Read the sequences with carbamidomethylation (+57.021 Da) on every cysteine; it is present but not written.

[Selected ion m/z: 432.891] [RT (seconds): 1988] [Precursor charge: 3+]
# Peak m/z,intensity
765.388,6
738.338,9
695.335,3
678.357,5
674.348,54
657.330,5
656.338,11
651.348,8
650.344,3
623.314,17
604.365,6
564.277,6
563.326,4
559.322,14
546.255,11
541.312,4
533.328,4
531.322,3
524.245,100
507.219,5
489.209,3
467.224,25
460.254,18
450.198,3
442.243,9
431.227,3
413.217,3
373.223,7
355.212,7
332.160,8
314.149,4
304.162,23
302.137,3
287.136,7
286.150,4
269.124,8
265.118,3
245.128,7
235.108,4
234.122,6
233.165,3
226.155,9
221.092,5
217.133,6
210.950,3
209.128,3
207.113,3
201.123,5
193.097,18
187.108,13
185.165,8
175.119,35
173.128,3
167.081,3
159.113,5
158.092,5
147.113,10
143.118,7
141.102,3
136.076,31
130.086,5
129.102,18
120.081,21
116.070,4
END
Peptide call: KPFSVDVGYER
Estimated confidence: confident, 99%
Modified residues: none
Explained intensity: 77%
Backbone bonds with an ion: 9 of 10
Peak identities: {"F immonium": 120.081, "Y immonium": 136.076, "y1-NH3": 158.092, "int. SV-CO": 159.113, "y1": 175.119, "int. SV": 187.108, "int. GY-CO": 193.097, "int. FS-CO": 207.113, "b2-NH3": 209.128, "int. PF-CO": 217.133, "int. GY": 221.092, "b2": 226.155, "int. FS": 235.108, "int. PF": 245.128, "y2-H2O": 286.150, "y2-NH3": 287.136, "y2": 304.162, "int. PFS-H2O": 314.149, "int. PFS": 332.160, "b3-H2O": 355.212, "b3": 373.223, "int. PFSV": 431.227, "b4-H2O": 442.243, "y3-NH3": 450.198, "b4": 460.254, "y3": 467.224, "y4-NH3": 507.219, "y4": 524.245, "b5-H2O": 541.312, "int. PFSVD": 546.255, "b5": 559.322, "y5": 623.314, "b6-H2O": 656.338, "b6": 674.348, "y6": 738.338}

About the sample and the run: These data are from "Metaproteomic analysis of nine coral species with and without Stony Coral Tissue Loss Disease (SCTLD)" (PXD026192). Recorded for this sample: organism: Dichocoenia stokesii; material: coral nubbin (tissue with skeleton). Digested with trypsin. For these measurements the instrument was Orbitrap Fusion Lumos.